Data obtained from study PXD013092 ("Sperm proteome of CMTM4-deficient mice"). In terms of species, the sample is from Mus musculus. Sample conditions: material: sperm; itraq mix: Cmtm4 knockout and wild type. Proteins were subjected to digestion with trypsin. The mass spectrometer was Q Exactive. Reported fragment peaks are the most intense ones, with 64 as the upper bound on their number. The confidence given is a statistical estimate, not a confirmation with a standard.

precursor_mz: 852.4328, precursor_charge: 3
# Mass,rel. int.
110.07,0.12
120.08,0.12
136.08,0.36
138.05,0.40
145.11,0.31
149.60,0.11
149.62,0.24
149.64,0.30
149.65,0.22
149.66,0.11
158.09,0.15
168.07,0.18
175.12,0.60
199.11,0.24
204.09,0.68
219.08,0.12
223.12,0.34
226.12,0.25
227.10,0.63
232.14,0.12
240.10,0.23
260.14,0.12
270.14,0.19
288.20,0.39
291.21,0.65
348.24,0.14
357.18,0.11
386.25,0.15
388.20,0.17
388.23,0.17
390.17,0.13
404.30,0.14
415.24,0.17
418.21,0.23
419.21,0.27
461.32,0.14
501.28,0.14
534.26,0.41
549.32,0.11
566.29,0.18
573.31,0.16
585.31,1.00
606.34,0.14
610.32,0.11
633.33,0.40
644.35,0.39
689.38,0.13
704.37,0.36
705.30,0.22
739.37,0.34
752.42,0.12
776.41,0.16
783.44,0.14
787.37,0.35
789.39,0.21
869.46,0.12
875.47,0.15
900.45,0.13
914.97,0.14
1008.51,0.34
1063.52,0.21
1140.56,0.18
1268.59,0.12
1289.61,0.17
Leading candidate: [iTRAQ4plex]-SSSQVALENANAVSEGVVHEDLR (highly likely, 90%)
Modified residues: an iTRAQ 4-plex tag on the N-terminus; Formula: C103[13C]3H175N32[15N]O40; Monoisotopic mass: 2554.2745 Da; Mass error: +0.8 ppm; Bond coverage: 7 of 22; Termini: one end was not made by the enzyme; Stretches of unproven order: S2-Q4, L7-V13, S14-D21
Labelled peaks:
m/z 110.07: imm. H
m/z 145.11: whole tag
m/z 158.09: y1-NH3
m/z 175.12: y1
m/z 232.14: b1
m/z 288.20: y2
m/z 357.18: int(LEN)
m/z 388.20: b3-H2O
m/z 534.26: b4
m/z 633.33: b5
m/z 704.37: b6
m/z 739.37: y14-H2O^2
m/z 1140.56: y10